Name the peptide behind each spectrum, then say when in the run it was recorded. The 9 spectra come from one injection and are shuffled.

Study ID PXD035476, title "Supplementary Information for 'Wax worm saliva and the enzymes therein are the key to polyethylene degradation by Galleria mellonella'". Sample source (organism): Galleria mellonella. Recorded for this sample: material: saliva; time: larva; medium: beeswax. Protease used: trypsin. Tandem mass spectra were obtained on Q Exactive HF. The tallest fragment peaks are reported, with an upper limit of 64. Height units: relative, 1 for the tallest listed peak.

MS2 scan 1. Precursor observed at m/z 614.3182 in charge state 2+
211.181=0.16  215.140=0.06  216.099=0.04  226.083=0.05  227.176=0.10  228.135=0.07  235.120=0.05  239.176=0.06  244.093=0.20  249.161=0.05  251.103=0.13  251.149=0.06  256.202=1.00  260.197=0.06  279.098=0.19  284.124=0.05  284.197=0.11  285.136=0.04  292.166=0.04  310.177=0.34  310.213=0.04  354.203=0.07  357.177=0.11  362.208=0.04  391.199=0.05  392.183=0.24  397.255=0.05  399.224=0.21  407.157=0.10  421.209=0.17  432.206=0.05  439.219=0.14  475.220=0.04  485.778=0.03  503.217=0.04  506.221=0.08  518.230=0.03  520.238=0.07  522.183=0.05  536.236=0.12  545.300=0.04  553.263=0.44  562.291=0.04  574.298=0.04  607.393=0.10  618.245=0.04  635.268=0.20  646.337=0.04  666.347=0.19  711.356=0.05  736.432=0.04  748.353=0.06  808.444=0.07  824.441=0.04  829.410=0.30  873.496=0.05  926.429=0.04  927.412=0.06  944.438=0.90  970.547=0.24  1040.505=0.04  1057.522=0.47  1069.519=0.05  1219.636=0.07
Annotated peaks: [(310.177, "y2"), (439.219, "y3"), (553.263, "y4"), (666.347, "y5"), (829.410, "y6"), (944.438, "y7"), (1057.522, "y8"), (284.197, "b2"), (399.224, "b3"), (562.291, "b4"), (292.166, "y2-H2O"), (421.209, "y3-H2O"), (536.236, "y4-NH3"), (926.429, "y7-H2O"), (927.412, "y7-NH3"), (1040.505, "y8-NH3"), (256.202, "a2"), (216.099, "int(NE-CO)"), (226.083, "int(NE-H2O)"), (228.135, "int(IN)"), (244.093, "int(NE)"), (251.103, "int(DY-CO)"), (279.098, "int(DY)"), (357.177, "int(INE)"), (391.199, "int(YIN)"), (392.183, "int(LDY)"), (407.157, "int(NEY)"), (520.238, "int(YINE)")]
Best candidate: [Carbamidomethyl]-ILDYINEYK
Confidence in the match: fairly confident
Elution time: 41.5 minutes

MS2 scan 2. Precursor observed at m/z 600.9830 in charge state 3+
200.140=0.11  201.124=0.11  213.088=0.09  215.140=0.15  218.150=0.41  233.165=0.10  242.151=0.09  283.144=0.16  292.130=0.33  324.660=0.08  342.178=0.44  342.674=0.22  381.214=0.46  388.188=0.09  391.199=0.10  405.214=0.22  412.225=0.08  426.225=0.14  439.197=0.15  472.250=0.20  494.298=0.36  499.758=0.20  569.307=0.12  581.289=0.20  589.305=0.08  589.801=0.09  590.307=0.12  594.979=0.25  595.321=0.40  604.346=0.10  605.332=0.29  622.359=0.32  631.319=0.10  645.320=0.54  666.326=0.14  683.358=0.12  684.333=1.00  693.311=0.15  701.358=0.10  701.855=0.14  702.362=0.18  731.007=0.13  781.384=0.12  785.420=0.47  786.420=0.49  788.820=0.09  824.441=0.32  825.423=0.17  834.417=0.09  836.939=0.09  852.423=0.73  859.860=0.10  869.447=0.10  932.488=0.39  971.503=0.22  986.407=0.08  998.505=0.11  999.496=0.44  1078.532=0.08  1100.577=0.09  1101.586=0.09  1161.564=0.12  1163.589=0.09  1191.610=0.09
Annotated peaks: [(218.150, "y2"), (381.214, "y3"), (494.298, "y4"), (622.359, "y5"), (785.420, "y6"), (932.488, "y7"), (1100.577, "y9"), (786.420, "y13++"), (836.939, "y14++"), (701.358, "b6"), (869.447, "b8"), (200.140, "y2-H2O"), (201.124, "y2-NH3"), (605.332, "y5-NH3"), (213.088, "b2-NH3"), (569.307, "b5-NH3"), (684.333, "b6-NH3"), (342.178, "b6-H2O++"), (342.674, "b6-NH3++"), (781.384, "b7-NH3"), (391.199, "b7-NH3++"), (852.423, "b8-NH3"), (426.225, "b8-H2O++"), (998.505, "b9-H2O"), (999.496, "b9-NH3"), (499.758, "b9-H2O++"), (1161.564, "b10-H2O"), (581.289, "b10-H2O++"), (645.320, "b11-H2O++"), (701.855, "b12-H2O++"), (594.979, "precursor-H2O+++"), (242.151, "int(QL)"), (292.130, "int(YQ)"), (405.214, "int(YQL)"), (439.197, "int(FYQ)"), (472.250, "int(SLRD)"), (702.362, "b12-H2O++ isotope"), (1101.586, "y9 isotope")]
Best candidate: QTSLRDPAFYQLYAK
Confidence in the match: confident
Elution time: 37.7 minutes

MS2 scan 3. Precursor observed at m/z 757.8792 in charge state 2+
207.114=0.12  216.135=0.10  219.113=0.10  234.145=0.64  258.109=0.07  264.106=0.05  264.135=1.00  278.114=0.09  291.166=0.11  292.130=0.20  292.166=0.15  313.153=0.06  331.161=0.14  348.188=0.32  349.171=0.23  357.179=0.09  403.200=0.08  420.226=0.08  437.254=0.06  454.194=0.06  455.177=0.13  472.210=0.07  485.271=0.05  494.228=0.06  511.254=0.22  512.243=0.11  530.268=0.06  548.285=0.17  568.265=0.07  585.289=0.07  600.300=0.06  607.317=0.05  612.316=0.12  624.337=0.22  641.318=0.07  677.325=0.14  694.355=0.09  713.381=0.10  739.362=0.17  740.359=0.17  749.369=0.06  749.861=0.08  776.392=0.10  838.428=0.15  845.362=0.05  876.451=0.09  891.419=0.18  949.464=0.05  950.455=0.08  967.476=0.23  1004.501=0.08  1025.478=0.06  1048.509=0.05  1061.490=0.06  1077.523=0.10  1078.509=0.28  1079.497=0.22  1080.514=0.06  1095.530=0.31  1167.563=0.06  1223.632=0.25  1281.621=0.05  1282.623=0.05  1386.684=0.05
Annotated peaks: [(234.145, "y2"), (348.188, "y3"), (511.254, "y4"), (624.337, "y5"), (739.362, "y6"), (838.428, "y7"), (967.476, "y8"), (1095.530, "y9"), (1223.632, "y10"), (612.316, "y10++"), (1386.684, "y11"), (292.130, "b2"), (420.226, "b3"), (548.285, "b4"), (677.325, "b5"), (776.392, "b6"), (891.419, "b7"), (1004.501, "b8"), (1167.563, "b9"), (1281.621, "b10"), (641.318, "b10++"), (216.135, "y2-H2O"), (331.161, "y3-NH3"), (494.228, "y4-NH3"), (607.317, "y5-NH3"), (949.464, "y8-H2O"), (950.455, "y8-NH3"), (1077.523, "y9-H2O"), (1078.509, "y9-NH3"), (403.200, "b3-NH3"), (530.268, "b4-H2O"), (264.135, "a2"), (749.369, "precursor-NH3++"), (258.109, "int(QE)"), (278.114, "int(YN)"), (292.166, "int(YK)"), (357.179, "int(QEV)"), (485.271, "int(KQEV)"), (1282.623, "b10 isotope")]
Best candidate: [Carbamidomethyl]-AYKQEVDLYNSK
Confidence in the match: fairly confident
Elution time: 15.6 minutes

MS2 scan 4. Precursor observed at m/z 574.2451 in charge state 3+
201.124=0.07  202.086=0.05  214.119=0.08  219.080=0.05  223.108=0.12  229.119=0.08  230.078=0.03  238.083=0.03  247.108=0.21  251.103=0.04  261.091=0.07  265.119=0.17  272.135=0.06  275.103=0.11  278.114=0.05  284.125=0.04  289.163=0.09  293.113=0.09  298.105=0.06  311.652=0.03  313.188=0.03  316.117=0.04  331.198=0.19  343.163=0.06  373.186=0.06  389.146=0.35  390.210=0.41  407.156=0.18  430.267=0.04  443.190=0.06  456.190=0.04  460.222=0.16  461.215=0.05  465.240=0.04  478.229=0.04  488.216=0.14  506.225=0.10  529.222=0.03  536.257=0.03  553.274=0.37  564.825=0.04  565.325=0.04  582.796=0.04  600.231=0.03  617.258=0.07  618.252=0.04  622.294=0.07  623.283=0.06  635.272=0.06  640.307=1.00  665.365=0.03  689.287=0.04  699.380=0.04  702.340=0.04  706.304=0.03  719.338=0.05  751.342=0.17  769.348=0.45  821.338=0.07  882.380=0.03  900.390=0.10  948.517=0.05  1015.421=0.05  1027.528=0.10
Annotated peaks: [(289.163, "y2"), (390.210, "y3"), (553.274, "y4"), (640.307, "y5"), (769.348, "y6"), (900.390, "y7"), (1015.421, "y8"), (293.113, "b2"), (407.156, "b3"), (506.225, "b4"), (635.272, "b5"), (706.304, "b6"), (821.338, "b7"), (272.135, "y2-NH3"), (373.186, "y3-NH3"), (622.294, "y5-H2O"), (623.283, "y5-NH3"), (311.652, "y5-H2O++"), (751.342, "y6-H2O"), (882.380, "y7-H2O"), (275.103, "b2-H2O"), (389.146, "b3-H2O"), (488.216, "b4-H2O"), (617.258, "b5-H2O"), (689.287, "b6-NH3"), (265.119, "a2"), (478.229, "a4"), (201.124, "int(VE-CO)"), (214.119, "int(NV)"), (223.108, "int(SY-CO)"), (229.119, "int(VE)"), (251.103, "int(SY)"), (261.091, "int(ME)"), (278.114, "int(YN)"), (298.105, "int(EAN[Deamidated]-H2O)"), (316.117, "int(EAN[Deamidated])"), (343.163, "int(NVE)")]
Best candidate: EYNVEAN[Deamidated]MESYTNR
Confidence in the match: confident
Elution time: 38.6 minutes

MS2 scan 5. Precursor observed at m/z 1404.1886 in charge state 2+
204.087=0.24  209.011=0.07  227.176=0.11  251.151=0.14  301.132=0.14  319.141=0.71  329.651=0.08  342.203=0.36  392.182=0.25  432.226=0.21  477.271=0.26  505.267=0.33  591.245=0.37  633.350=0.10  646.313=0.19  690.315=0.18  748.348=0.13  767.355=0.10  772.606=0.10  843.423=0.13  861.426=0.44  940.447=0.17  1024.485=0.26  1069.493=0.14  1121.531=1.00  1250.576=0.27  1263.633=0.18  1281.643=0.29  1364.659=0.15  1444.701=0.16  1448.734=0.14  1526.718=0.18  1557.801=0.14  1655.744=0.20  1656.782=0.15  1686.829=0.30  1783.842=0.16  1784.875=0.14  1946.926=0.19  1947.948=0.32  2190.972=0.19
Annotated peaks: [(319.141, "y2"), (432.226, "y3"), (646.313, "y5"), (1121.531, "y9"), (1250.576, "y10"), (1526.718, "y12"), (1655.744, "y13"), (1783.842, "y14"), (227.176, "b2"), (342.203, "b3"), (505.267, "b4"), (861.426, "b7"), (1024.485, "b8"), (1281.643, "b10"), (1444.701, "b11"), (1557.801, "b12"), (1686.829, "b13"), (1946.926, "b15"), (301.132, "y2-H2O"), (843.423, "b7-H2O"), (1263.633, "b10-H2O"), (477.271, "a4"), (251.151, "int(LH)"), (392.182, "int(LDY)"), (591.245, "int(PYSQD)"), (690.315, "int(PYSQDV)")]
Best candidate: ILDYINEYKEYLEPYSQDVLHY
Confidence in the match: confident
Elution time: 72.2 minutes

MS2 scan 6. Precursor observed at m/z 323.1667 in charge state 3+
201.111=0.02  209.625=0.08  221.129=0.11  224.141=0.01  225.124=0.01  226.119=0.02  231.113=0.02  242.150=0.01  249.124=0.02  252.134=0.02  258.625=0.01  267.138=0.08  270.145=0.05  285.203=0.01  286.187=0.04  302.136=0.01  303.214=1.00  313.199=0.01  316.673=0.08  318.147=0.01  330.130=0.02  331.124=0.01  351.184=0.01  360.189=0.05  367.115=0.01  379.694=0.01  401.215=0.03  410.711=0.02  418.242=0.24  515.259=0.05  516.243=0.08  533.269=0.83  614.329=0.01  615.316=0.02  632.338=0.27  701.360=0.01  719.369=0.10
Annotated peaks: [(303.214, "y2"), (418.242, "y3"), (209.625, "y3++"), (533.269, "y4"), (267.138, "y4++"), (632.338, "y5"), (316.673, "y5++"), (719.369, "y6"), (360.189, "y6++"), (410.711, "y7++"), (249.124, "b2"), (285.203, "y2-H2O"), (286.187, "y2-NH3"), (401.215, "y3-NH3"), (201.111, "y3-NH3++"), (515.259, "y4-H2O"), (516.243, "y4-NH3"), (258.625, "y4-NH3++"), (614.329, "y5-H2O"), (615.316, "y5-NH3"), (701.360, "y6-H2O"), (351.184, "y6-H2O++"), (231.113, "b2-H2O"), (318.147, "b3-H2O"), (221.129, "a2"), (302.136, "int(SVN[Deamidated])"), (330.130, "int(VN[Deamidated]D)")]
Best candidate: FTSVN[Deamidated]DKR
Confidence in the match: confident
Elution time: 6.1 minutes

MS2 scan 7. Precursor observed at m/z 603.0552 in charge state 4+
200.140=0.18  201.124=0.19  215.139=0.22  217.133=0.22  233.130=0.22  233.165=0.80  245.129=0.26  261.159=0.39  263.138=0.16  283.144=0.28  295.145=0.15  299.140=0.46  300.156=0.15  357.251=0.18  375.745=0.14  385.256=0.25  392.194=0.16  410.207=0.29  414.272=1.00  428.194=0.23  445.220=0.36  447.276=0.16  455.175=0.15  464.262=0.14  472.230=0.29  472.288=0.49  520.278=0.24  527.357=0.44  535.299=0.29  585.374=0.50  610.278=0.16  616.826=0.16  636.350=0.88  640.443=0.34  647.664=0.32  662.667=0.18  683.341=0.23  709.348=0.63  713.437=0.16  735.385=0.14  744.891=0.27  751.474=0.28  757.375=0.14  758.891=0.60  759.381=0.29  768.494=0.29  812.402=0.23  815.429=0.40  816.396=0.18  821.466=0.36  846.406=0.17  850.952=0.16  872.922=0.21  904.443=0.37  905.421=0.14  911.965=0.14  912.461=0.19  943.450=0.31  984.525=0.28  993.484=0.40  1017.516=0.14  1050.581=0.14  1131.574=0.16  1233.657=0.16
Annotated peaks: [(464.262, "y4"), (535.299, "y5"), (636.350, "y6"), (821.466, "y7"), (984.525, "y8"), (1131.574, "y9"), (616.826, "y10++"), (812.402, "y13++"), (911.965, "y15++"), (993.484, "y16++"), (662.667, "y16+++"), (261.159, "b2"), (233.165, "a2"), (912.461, "y15++ isotope")]
Best candidate: LFYYAKDFETFYK[Carbamidomethyl]TAAFAR
Confidence in the match: fairly confident
Elution time: 59.3 minutes

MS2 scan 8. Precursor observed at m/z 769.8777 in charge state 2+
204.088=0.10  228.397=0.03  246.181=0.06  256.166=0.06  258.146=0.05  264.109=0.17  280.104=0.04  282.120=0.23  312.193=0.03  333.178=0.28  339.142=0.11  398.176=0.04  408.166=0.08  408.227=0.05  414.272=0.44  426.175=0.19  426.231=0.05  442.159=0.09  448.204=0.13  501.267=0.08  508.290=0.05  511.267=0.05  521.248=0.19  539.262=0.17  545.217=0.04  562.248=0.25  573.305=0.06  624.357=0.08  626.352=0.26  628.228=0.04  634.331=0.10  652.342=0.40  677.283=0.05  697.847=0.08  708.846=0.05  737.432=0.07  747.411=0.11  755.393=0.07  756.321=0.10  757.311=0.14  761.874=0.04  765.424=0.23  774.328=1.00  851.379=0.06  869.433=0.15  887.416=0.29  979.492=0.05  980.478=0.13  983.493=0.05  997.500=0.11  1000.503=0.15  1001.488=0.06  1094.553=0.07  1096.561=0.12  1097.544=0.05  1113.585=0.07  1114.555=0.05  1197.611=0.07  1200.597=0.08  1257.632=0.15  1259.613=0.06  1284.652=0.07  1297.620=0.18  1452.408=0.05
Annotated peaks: [(333.178, "y3"), (448.204, "y4"), (562.248, "y5"), (677.283, "y6"), (774.328, "y7"), (887.416, "y8"), (1000.503, "y9"), (1113.585, "y10"), (1200.597, "y11"), (1257.632, "y12"), (697.847, "y13++"), (282.120, "b3"), (339.142, "b4"), (426.175, "b5"), (539.262, "b6"), (652.342, "b7"), (765.424, "b8"), (258.146, "y2-H2O"), (545.217, "y5-NH3"), (756.321, "y7-H2O"), (757.311, "y7-NH3"), (1096.561, "y10-NH3"), (264.109, "b3-H2O"), (408.166, "b5-H2O"), (521.248, "b6-H2O"), (634.331, "b7-H2O"), (747.411, "b8-H2O"), (398.176, "a5"), (511.267, "a6"), (737.432, "a8"), (442.159, "int(PDNN[Deamidated])")]
Best candidate: SGHGSLLLPDNN[Deamidated]GEK
Confidence in the match: confident
Elution time: 18.8 minutes

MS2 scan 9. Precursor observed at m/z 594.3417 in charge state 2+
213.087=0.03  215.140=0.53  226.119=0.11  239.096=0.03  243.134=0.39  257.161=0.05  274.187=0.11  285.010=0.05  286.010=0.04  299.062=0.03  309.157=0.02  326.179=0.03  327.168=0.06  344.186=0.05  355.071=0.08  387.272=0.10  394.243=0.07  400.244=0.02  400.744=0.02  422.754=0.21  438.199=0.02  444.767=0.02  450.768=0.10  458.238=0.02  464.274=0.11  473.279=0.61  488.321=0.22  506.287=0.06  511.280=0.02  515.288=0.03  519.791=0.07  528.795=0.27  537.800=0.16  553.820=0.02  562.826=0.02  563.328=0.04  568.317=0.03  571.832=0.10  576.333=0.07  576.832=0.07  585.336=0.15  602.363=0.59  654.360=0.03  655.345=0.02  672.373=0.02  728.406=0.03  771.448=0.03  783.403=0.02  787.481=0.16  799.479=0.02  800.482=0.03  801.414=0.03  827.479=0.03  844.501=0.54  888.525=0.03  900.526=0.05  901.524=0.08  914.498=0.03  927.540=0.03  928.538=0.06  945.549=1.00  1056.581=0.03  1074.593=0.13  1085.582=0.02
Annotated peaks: [(274.187, "y2"), (387.272, "y3"), (488.321, "y4"), (602.363, "y5"), (787.481, "y6"), (394.243, "y6++"), (844.501, "y7"), (422.754, "y7++"), (945.549, "y8"), (473.279, "y8++"), (1074.593, "y9"), (537.800, "y9++"), (243.134, "b2"), (344.186, "b3"), (801.414, "b7"), (914.498, "b8"), (257.161, "y2-NH3"), (827.479, "y7-NH3"), (927.540, "y8-H2O"), (464.274, "y8-H2O++"), (1056.581, "y9-H2O"), (528.795, "y9-H2O++"), (783.403, "b7-H2O"), (215.140, "a2"), (585.336, "precursor-H2O++"), (458.238, "int(TGK[Carbamidomethyl]N)")]
Best candidate: LETGK[Carbamidomethyl]NTIVR
Confidence in the match: fairly confident
Elution time: 7.2 minutes